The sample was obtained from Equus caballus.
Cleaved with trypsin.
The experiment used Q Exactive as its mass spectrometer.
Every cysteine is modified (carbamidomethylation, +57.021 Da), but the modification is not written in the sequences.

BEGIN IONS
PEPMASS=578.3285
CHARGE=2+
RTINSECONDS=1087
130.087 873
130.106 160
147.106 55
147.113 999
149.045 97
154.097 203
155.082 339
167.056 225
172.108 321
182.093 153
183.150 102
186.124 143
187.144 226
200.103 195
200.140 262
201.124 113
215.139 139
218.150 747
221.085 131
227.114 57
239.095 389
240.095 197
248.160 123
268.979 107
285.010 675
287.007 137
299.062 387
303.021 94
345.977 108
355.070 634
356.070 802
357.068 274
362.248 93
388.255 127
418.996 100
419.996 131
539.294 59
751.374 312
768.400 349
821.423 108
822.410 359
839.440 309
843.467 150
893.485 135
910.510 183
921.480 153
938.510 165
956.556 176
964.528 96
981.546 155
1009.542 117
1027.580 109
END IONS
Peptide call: QAISRPDAVAK
Match probability: 99%
PTMs: none
Chemical formula: C49H86N16O16
Calculated monoisotopic mass: 1154.6408 Da
Mass error: +1.4 ppm
Matched intensity: 51%
Bonds covered: 7 of 10
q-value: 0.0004
Protein: Ig mu chain C region (IGHM, A0A3Q2H908)
Protein positions: 443-453
Protein's organism: Equus caballus
Fragment annotation: 130.087 (y1-NH3); 147.113 (y1); 172.108 (a2); 182.093 (b2-H2O); 200.103 (b2); 200.140 (y2-H2O); 201.124 (y2-NH3); 218.150 (y2); 388.255 (y4); 539.294 (b5-NH3); 751.374 (b7-NH3); 768.400 (b7); 821.423 (b8-H2O); 822.410 (b8-NH3); 839.440 (b8); 843.467 (y8); 910.510 (a9); 921.480 (b9-NH3); 938.510 (b9); 956.556 (y9); 981.546 (a10); 1009.542 (b10); 1027.580 (y10)